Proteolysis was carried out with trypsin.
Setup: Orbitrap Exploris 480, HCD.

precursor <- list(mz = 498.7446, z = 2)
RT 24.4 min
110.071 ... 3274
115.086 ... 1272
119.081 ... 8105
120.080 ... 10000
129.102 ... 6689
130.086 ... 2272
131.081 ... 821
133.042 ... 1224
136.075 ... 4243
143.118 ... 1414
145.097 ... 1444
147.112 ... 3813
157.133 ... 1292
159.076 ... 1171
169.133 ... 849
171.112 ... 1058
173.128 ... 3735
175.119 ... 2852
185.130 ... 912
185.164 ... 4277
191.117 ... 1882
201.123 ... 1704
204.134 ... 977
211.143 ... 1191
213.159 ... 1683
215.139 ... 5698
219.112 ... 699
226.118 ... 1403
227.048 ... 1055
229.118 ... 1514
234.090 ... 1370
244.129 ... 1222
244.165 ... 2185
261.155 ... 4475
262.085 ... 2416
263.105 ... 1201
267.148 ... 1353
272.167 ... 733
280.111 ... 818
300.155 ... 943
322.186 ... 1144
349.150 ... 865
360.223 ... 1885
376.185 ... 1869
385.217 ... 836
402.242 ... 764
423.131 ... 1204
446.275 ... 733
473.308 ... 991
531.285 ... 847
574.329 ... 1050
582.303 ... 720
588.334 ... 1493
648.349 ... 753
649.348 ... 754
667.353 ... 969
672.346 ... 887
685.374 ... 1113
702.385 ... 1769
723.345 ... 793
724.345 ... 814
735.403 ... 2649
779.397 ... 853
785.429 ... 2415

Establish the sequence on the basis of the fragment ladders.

For precursor m/z 498.7446 and charge 2+: neutral mass 995.475 Da.

Reading from the C-terminal end, the y series starts at water plus a proton (19.018):
y1 147.112: +128.094 = K
y2 261.155: +114.043 = N
y3 360.223: +99.068 = V
y4 473.308: +113.085 = L/I
y5 588.334: +115.026 = D
y6 735.403: +147.069 = F
Final y -> MH+: 261.08 = a gap that could be C(+57.02) + T, or M(+15.99) + N

Partial sequence: {261.08}FDLVNK. L = Leu or Ile.

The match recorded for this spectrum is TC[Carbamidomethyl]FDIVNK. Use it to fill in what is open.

Gap 261.08 -> TC[Carbamidomethyl] (261.078)
Its calculated mass is 995.475 Da, and the precursor gives 995.475.

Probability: 0.99
Assignments: 147.112 y1 +K | 261.155 y2 +N | 360.223 y3 +V | 473.308 y4 +I | 588.334 y5 +D | 735.403 y6 +F | 262.085 b2 +TC[Carbamidomethyl] | 129.102 y1-H2O | 130.086 y1-NH3 | 244.129 y2-NH3 | 234.090 a2 | 376.185 int(FDI) | 423.131 int(C[Carbamidomethyl]FD) | 120.080 imm F | 133.042 imm C(cam)